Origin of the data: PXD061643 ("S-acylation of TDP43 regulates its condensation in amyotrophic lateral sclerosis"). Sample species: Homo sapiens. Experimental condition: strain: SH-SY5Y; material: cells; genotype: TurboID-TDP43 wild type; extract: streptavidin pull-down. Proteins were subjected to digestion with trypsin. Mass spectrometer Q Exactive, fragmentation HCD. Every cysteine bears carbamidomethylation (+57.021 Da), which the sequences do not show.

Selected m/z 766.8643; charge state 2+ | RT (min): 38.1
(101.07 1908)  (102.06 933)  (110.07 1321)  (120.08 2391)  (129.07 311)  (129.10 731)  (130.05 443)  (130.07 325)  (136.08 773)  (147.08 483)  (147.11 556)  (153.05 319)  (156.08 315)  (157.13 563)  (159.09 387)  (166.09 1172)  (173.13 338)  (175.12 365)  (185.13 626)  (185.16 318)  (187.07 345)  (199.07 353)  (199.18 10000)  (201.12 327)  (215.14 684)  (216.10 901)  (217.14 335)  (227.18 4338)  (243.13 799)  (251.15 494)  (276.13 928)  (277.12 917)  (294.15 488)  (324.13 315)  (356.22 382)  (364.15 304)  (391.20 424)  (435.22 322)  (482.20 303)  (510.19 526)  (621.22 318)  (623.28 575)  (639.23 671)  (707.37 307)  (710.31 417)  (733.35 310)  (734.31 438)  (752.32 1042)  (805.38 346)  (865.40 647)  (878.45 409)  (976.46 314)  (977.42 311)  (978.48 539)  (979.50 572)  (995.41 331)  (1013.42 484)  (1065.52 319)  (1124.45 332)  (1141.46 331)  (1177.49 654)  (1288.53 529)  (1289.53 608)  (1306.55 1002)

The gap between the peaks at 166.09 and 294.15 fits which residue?
Gap 128.06: glutamine (Q), residue mass 128.06.

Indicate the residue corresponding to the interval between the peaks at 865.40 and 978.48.
Observed difference: 113.08. Matching residue: leucine or isoleucine (L/I). Residue mass: 113.08.

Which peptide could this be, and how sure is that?
* LLEGEDAHLSSSQF - 0.99

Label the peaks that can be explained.
199.18 = a2; 227.18 = b2; 120.08 = imm(F); 101.07 = imm(Q); 110.07 = imm(H); 166.09 = y1; 1306.55 = y12; 102.06 = imm(E); 276.13 = y2-H2O; 277.12 = y2-NH3; 216.10 = SQ internal; 243.13 = LE internal; 215.14 = LE-CO internal; 1177.49 = y11; 865.40 = b8; 1289.53 = y12-NH3; 978.48 = b9; 1288.53 = y12-H2O; 251.15 = HL internal; 294.15 = y2; 710.31 = y13++; 356.22 = b3; 805.38 = y7; 187.07 = EG internal; 173.13 = LS-CO internal; 201.12 = LS internal; 1065.52 = b10; 324.13 = DAH internal; 364.15 = y3-NH3

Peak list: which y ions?
y1, y2, y7, y11, y12 and y13.

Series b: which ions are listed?
b2, b3, b8, b9 and b10.

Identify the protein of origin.
Keratin, type I cytoskeletal 14 (KRT14, P02533), residues 418 to 431.

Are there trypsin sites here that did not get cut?
No missed sites.